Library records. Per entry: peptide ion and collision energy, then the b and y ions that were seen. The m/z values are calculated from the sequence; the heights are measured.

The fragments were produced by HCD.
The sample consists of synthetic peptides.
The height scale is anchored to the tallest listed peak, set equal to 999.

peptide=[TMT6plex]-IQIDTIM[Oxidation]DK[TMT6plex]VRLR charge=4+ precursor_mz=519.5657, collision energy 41
Masse 175.119, Int. 300 (y1+)
Masse 222.656, Int. 10 (y3++)
Masse 272.190, Int. 40 (y4++)
Masse 288.203, Int. 70 (y2+)
Masse 300.882, Int. 659 (y5+++)
Masse 339.224, Int. 120 (y6+++)
Masse 343.254, Int. 500 (b1+)
Masse 388.236, Int. 10 (y7+++)
Masse 444.304, Int. 20 (y3+)
Masse 450.819, Int. 230 (y5++)
Masse 459.613, Int. 180 (y9+++)
Masse 471.313, Int. 999 (b2+)
Masse 508.332, Int. 110 (y6++)
Masse 543.373, Int. 10 (y4+)
Masse 581.850, Int. 50 (y7++)
Masse 584.397, Int. 220 (b3+)
Masse 596.687, Int. 30 (b11+++)
Masse 634.381, Int. 20 (b12+++)
Masse 638.392, Int. 20 (y8++)
Masse 688.916, Int. 30 (y9++)
Masse 699.424, Int. 729 (b4+)
Masse 746.429, Int. 30 (y10++)
Masse 800.472, Int. 190 (b5+)
Masse 913.556, Int. 30 (b6+)

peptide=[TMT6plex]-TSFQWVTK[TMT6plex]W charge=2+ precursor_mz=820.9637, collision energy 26
Masse 331.218, Int. 150 (b1+)
Masse 418.250, Int. 120 (b2+)
Masse 562.355, Int. 110 (y2+)
Masse 565.318, Int. 120 (b3+)
Masse 663.403, Int. 300 (y3+)
Masse 693.377, Int. 260 (b4+)
Masse 718.919, Int. 999 (b8++)
Masse 762.471, Int. 230 (y4+)
Masse 879.456, Int. 190 (b5+)
Masse 948.550, Int. 270 (y5+)
Masse 978.525, Int. 320 (b6+)
Masse 1079.572, Int. 90 (b7+)
Masse 1223.677, Int. 120 (y7+)
Masse 1310.709, Int. 170 (y8+)

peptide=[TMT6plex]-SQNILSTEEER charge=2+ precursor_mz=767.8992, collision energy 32
Masse 175.119, Int. 789 (y1+)
Masse 304.162, Int. 999 (y2+)
Masse 317.202, Int. 290 (b1+)
Masse 433.204, Int. 330 (y3+)
Masse 445.261, Int. 230 (b2+)
Masse 559.304, Int. 470 (b3+)
Masse 562.247, Int. 50 (y4+)
Masse 663.294, Int. 90 (y5+)
Masse 672.388, Int. 629 (b4+)
Masse 750.326, Int. 290 (y6+)
Masse 785.472, Int. 629 (b5+)
Masse 863.411, Int. 380 (y7+)
Masse 872.504, Int. 300 (b6+)
Masse 973.552, Int. 140 (b7+)
Masse 976.495, Int. 140 (y8+)
Masse 1090.537, Int. 240 (y9+)
Masse 1102.594, Int. 320 (b8+)
Masse 1218.596, Int. 190 (y10+)
Masse 1231.637, Int. 480 (b9+)
Masse 1360.679, Int. 340 (b10+)

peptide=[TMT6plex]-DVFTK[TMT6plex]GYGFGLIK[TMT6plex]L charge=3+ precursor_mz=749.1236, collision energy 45
Masse 345.197, Int. 999 (b1+)
Masse 444.266, Int. 320 (b2+)
Masse 489.360, Int. 370 (y2+)
Masse 525.323, Int. 90 (b5++)
Masse 553.834, Int. 90 (b6++)
Masse 591.334, Int. 270 (b3+)
Masse 602.444, Int. 140 (y3+)
Masse 635.366, Int. 80 (b7++)
Masse 663.877, Int. 140 (b8++)
Masse 692.382, Int. 150 (b4+)
Masse 715.528, Int. 50 (y4+)
Masse 737.411, Int. 90 (b9++)
Masse 765.922, Int. 250 (b10++)
Masse 772.549, Int. 80 (y5+)
Masse 822.464, Int. 70 (b11++)
Masse 919.618, Int. 30 (y6+)
Masse 976.639, Int. 70 (y7+)
Masse 1106.661, Int. 20 (b6+)
Masse 1139.703, Int. 30 (y8+)
Masse 1196.724, Int. 50 (y9+)

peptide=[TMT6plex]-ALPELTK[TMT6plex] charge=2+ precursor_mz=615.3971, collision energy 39
Masse 301.207, Int. 999 (b1+)
Masse 376.276, Int. 200 (y1+)
Masse 408.755, Int. 40 (y5++)
Masse 414.291, Int. 729 (b2+)
Masse 465.297, Int. 10 (y6++)
Masse 477.323, Int. 160 (y2+)
Masse 511.344, Int. 10 (b3+)
Masse 590.407, Int. 130 (y3+)
Masse 640.387, Int. 80 (b4+)
Masse 719.450, Int. 40 (y4+)
Masse 753.471, Int. 40 (b5+)
Masse 816.503, Int. 450 (y5+)
Masse 854.518, Int. 20 (b6+)
Masse 929.587, Int. 70 (y6+)

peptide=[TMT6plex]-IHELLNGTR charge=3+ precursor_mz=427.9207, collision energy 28
Masse 175.119, Int. 60 (y1+)
Masse 240.660, Int. 310 (b2++)
Masse 276.167, Int. 10 (y2+)
Masse 280.661, Int. 20 (y5++)
Masse 305.182, Int. 999 (b3++)
Masse 333.188, Int. 160 (y3+)
Masse 343.254, Int. 160 (b1+)
Masse 361.724, Int. 539 (b4++)
Masse 418.266, Int. 70 (b5++)
Masse 447.231, Int. 579 (y4+)
Masse 470.254, Int. 20 (y8++)
Masse 475.287, Int. 30 (b6++)
Masse 480.313, Int. 330 (b2+)
Masse 560.315, Int. 430 (y5+)
Masse 609.356, Int. 240 (b3+)
Masse 673.399, Int. 140 (y6+)
Masse 722.440, Int. 70 (b4+)
Masse 802.442, Int. 40 (y7+)

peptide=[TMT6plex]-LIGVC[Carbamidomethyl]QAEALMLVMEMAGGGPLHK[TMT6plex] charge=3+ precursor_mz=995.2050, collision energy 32
Masse 343.254, Int. 444 (b1+)
Masse 376.276, Int. 999 (y1+)
Masse 447.772, Int. 222 (y7++)
Masse 456.338, Int. 222 (b2+)
Masse 483.290, Int. 111 (y8++)
Masse 513.335, Int. 333 (y2+)
Masse 548.810, Int. 111 (y9++)
Masse 612.428, Int. 222 (b4+)
Masse 723.471, Int. 222 (y4+)
Masse 772.459, Int. 111 (b5+)
Masse 780.493, Int. 222 (y5+)
Masse 837.514, Int. 222 (y6+)
Masse 894.536, Int. 666 (y7+)
Masse 900.517, Int. 222 (b6+)
Masse 965.573, Int. 555 (y8+)
Masse 971.555, Int. 111 (b7+)
Masse 1096.614, Int. 333 (y9+)
Masse 1100.597, Int. 111 (b8+)
Masse 1171.634, Int. 333 (b9+)
Masse 1225.656, Int. 222 (y10+)
Masse 1264.638, Int. 111 (y22++)
Masse 1284.718, Int. 222 (b10+)
Masse 1356.697, Int. 333 (y11+)
Masse 1455.765, Int. 111 (y12+)

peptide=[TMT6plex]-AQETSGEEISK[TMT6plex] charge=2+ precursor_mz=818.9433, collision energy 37
Masse 301.207, Int. 779 (b1+)
Masse 376.276, Int. 669 (y1+)
Masse 429.266, Int. 649 (b2+)
Masse 463.308, Int. 999 (y2+)
Masse 558.308, Int. 729 (b3+)
Masse 576.392, Int. 490 (y3+)
Masse 659.356, Int. 450 (b4+)
Masse 705.434, Int. 340 (y4+)
Masse 746.388, Int. 280 (b5+)
Masse 803.410, Int. 170 (b6+)
Masse 834.477, Int. 130 (y5+)
Masse 891.498, Int. 370 (y6+)
Masse 932.452, Int. 470 (b7+)
Masse 978.531, Int. 490 (y7+)
Masse 1061.495, Int. 889 (b8+)
Masse 1079.578, Int. 430 (y8+)
Masse 1174.579, Int. 440 (b9+)
Masse 1208.621, Int. 240 (y9+)
Masse 1261.611, Int. 190 (b10+)
Masse 1336.679, Int. 200 (y10+)

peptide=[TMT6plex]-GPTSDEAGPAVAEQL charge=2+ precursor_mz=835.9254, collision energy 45
Masse 132.102, Int. 140 (y1+)
Masse 260.160, Int. 50 (y2+)
Masse 287.192, Int. 200 (b1+)
Masse 384.244, Int. 30 (b2+)
Masse 485.292, Int. 190 (b3+)
Masse 572.324, Int. 160 (b4+)
Masse 687.351, Int. 999 (b5+)
Masse 816.394, Int. 649 (b6+)
Masse 887.431, Int. 360 (b7+)
Masse 944.452, Int. 929 (b8+)
Masse 1041.505, Int. 50 (b9+)
Masse 1112.542, Int. 110 (b10+)